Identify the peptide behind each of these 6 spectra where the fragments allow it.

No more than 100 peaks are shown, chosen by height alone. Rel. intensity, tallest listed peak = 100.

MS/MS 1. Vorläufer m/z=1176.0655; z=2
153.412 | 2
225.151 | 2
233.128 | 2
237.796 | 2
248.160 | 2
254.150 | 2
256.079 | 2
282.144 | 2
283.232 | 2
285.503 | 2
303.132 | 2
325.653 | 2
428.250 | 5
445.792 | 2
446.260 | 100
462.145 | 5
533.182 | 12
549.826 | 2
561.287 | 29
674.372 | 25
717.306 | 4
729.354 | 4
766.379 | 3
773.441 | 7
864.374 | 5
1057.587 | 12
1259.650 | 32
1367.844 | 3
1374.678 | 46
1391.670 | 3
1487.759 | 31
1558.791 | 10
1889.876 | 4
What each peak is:
* 1374.68 = y11
* 1487.76 = y12 +L
* 864.37 = b7
Leading candidate: VSNYVDWLWEEMNSPRAVR
Estimated probability: 60%

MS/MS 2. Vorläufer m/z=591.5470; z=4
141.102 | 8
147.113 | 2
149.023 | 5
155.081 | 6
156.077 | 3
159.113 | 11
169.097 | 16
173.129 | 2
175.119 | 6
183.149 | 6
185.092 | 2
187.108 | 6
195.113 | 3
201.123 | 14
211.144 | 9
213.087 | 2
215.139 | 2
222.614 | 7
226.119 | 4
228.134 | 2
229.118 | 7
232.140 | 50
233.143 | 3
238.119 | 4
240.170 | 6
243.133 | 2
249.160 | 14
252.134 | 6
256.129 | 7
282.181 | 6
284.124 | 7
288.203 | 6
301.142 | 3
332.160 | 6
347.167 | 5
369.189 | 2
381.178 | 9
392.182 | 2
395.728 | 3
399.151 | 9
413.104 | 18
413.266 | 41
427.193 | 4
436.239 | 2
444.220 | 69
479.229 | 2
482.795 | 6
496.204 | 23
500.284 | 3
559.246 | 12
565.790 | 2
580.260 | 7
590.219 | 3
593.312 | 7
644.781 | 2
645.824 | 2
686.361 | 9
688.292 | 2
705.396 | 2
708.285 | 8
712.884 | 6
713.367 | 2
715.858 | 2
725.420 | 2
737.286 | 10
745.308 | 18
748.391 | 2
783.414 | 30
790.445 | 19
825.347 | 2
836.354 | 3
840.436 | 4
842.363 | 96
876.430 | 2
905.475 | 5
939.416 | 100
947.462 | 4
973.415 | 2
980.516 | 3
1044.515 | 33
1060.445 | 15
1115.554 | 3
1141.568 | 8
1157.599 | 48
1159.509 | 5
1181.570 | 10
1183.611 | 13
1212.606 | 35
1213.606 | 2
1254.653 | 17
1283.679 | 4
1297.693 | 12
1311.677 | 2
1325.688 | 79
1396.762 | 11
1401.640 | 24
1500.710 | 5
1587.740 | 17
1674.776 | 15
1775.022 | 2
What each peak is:
* 175.12 = y1 +R
* 232.14 = y2 +G
* 347.17 = y3 +D
* 444.22 = y4 +P
* 222.61 = y4++
* 559.25 = y5 +D
* 688.29 = y6 +E
* 745.31 = y7 +G
* 842.36 = y8 +P
* 939.42 = y9 +P
* 211.14 = b2 +IP
* 282.18 = b3 +A
* 705.40 = b6 +YFI
* 1157.60 = b10
* 1254.65 = b11 +P
* 1325.69 = b12 +A
* 712.88 = b13++ +V
* 427.19 = y4-NH3
* 183.15 = a2
* 1297.69 = a12
* 141.10 = int(PA-CO)
* 155.08 = int(PG)
* 169.10 = int(PA)
* 173.13 = int(TV-CO)
* 185.09 = int(DP-CO)
* 195.11 = int(PP)
* 201.12 = int(TV)
* 213.09 = int(DP)
* 215.14 = int(IT)
* 252.13 = int(PPG)
* 284.12 = int(DPA)
* 332.16 = int(PAY)
* 381.18 = int(PPGE)
* 399.15 = int(PGED)
* 479.23 = int(PAYF)
* 496.20 = int(PPGED)
* 233.14 = y2 iso1
Leading candidate: IPAYFITVHDPAVPPGEDPDGR
Estimated probability: 99%
Elemental formula: C108H159N27O33 | Taxon: Mus musculus

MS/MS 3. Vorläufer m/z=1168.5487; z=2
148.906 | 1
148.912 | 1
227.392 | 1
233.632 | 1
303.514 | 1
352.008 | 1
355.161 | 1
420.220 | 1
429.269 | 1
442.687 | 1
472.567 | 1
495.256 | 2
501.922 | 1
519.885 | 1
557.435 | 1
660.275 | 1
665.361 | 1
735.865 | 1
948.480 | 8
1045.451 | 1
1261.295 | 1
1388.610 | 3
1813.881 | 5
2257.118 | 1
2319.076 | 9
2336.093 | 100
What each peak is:
* 495.26 = y4
* 665.36 = y6 +AV
* 948.48 = y9 +PAD
* 1813.88 = y18
* 660.28 = b6
* 1388.61 = b14
* 2336.09 = precursor
Leading candidate: NSSYAHGGLDSNGKPADAVYGQK
Estimated probability: 60%

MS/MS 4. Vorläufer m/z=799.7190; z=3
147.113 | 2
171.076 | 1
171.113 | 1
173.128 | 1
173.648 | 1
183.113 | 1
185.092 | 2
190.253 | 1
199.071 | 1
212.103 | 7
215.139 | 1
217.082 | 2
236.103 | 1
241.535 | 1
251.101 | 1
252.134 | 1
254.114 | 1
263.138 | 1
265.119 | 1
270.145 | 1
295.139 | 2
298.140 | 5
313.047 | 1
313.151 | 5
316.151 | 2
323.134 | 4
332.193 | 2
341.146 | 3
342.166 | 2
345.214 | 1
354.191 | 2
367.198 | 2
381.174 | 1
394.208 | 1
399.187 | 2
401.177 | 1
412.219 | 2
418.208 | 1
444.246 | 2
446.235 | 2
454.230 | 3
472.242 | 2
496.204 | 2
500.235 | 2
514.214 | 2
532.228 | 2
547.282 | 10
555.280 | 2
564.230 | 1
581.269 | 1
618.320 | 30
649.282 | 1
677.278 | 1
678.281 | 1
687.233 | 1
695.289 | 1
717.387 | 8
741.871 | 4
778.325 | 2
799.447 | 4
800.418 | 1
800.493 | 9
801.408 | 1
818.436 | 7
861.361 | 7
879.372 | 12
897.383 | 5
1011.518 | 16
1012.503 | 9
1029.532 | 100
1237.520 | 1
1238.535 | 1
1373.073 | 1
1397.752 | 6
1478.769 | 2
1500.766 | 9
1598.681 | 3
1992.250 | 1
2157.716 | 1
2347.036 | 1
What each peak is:
* 147.11 = y1 +K
* 332.19 = y3 +NA
* 446.24 = y4 +N
* 547.28 = y5 +T
* 618.32 = y6 +A
* 717.39 = y7 +V
* 818.44 = y8 +T
* 1029.53 = y10 +PN
* 1500.77 = y15
* 801.41 = y16++ +T
* 217.08 = b2 +ES
* 316.15 = b3 +V
* 532.23 = b5 +TD
* 695.29 = b6 +Y
* 897.38 = b8 +TT
* 1011.52 = y10-H2O
* 1012.50 = y10-NH3
* 199.07 = b2-H2O
* 298.14 = b3-H2O
* 399.19 = b4-H2O
* 514.21 = b5-H2O
* 677.28 = b6-H2O
* 778.33 = b7-H2O
* 879.37 = b8-H2O
* 1237.52 = b12-H2O
* 171.11 = int(VA)
* 185.09 = int(PS)
* 212.10 = int(PN)
* 265.12 = int(YT)
* 295.14 = int(PNT-H2O)
* 313.15 = int(PNT)
* 401.18 = int(ATNN)
* 412.22 = int(SLPN)
* 472.24 = int(PSSSL)
Leading candidate: ESVTDYTTPSSSLPNTVATNNAK
Estimated probability: 99%
Elemental formula: C100H161N27O41 | Taxon: Mus musculus

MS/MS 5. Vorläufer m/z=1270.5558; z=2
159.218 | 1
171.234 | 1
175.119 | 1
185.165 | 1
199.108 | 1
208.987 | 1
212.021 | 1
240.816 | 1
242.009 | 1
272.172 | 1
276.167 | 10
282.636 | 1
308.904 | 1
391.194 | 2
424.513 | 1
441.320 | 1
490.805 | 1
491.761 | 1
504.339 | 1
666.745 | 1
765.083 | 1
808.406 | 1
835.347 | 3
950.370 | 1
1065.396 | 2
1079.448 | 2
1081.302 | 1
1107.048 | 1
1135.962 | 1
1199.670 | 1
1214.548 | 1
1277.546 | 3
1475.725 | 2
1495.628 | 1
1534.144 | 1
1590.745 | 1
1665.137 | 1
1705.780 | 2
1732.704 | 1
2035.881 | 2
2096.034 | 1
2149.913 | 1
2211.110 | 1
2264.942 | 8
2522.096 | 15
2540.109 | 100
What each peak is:
* 175.12 = y1 +R
* 276.17 = y2 +T
* 391.19 = y3 +D
* 835.35 = y7
* 950.37 = y8 +D
* 1065.40 = y9 +D
* 1732.70 = y15
* 2035.88 = y17 +FR
* 808.41 = b6
* 1475.73 = b12
* 1590.75 = b13 +D
* 1705.78 = b14 +D
* 2149.91 = b18
* 2264.94 = b19 +D
* 2540.11 = precursor
Leading candidate: EVFEFRPELVNDDDEEADDTR
Estimated probability: 90%
Elemental formula: C107H158N28O44 | Taxon: Mus musculus

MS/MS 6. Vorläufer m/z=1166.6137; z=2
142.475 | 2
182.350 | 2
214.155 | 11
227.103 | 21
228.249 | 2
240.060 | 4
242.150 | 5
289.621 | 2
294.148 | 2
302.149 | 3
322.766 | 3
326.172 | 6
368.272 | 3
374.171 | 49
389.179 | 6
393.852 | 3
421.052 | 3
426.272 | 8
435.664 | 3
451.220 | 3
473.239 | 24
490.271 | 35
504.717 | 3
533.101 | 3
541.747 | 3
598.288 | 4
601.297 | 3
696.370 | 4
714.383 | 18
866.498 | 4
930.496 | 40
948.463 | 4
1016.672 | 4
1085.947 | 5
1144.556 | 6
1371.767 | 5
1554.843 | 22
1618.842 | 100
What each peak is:
* 294.15 = y2 +M[+15.9949]K
* 490.27 = y4 +PV
* 930.50 = y8
* 1618.84 = y14
* 242.15 = b2 +QL
* 714.38 = b6
* 426.27 = y4-CH4SO
* 473.24 = y4-NH3
* 866.50 = y8-CH4SO
* 1554.84 = y14-CH4SO
* 451.22 = b4-NH3
* 598.29 = b5-NH3
* 696.37 = b6-H2O
* 214.16 = a2
* 227.10 = int(PE)
* 326.17 = int(PLD)
* 374.17 = int(PEF)
Leading candidate: QLPEFVPLDYSIPTEIPVM[+15.9949]K
Estimated probability: 90%
Elemental formula: C109H170N22O32S | Taxon: Mus musculus

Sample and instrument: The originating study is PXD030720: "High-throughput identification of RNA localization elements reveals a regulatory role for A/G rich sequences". Species sampled: Mus musculus. The study identifies RNA sequence elements in mouse 3′ UTRs that direct transcripts to neurites, using a massively parallel reporter assay in neuronal cell lines. Proteins binding the identified localization elements were found by pull-down with desthiobiotinylated RNA probes from lysates of differentiated CAD or N2a cells, followed by LC-MS/MS. Digestion was done with trypsin. Run on Q Exactive HF. Multiply charged fragments may be listed at their singly charged m/z, since the data were charge-deconvoluted.